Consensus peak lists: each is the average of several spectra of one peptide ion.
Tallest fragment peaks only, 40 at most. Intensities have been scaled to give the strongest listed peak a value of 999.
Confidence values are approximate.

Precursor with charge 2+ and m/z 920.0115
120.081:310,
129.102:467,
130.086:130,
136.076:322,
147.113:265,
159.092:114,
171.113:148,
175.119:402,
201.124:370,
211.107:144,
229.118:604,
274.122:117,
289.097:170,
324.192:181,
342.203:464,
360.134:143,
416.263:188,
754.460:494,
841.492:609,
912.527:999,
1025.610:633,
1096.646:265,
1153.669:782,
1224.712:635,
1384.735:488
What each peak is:
175.119  y1 +R
416.263  y3 +LQ
754.460  y6 +PQI
841.492  y7 +S
912.527  y8 +A
1025.610  y9 +I
1096.646  y10 +A
1153.669  y11 +G
1224.712  y12 +A
1384.735  y13 +C[Carbamidomethyl]
229.118  b2 +EV
342.203  b3 +L
211.107  b2-H2O
324.192  b3-H2O
201.124  a2
274.122  internal LC[Carbamidomethyl]
289.097  internal C[Carbamidomethyl]AG
360.134  internal C[Carbamidomethyl]AGA
Assignment: EVLLC[Carbamidomethyl]AGAIASPQILQR, secure
Molecular formula: C80H139N23O24S
Theoretical neutral mass: 1838.0084 Da
Explained intensity: 81%
Bond coverage: 12 of 16
Stretches of unproven order: E1-V2, P12-I14, L15-Q16

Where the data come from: Biological source: Escherichia coli. Fragmentation: HCD.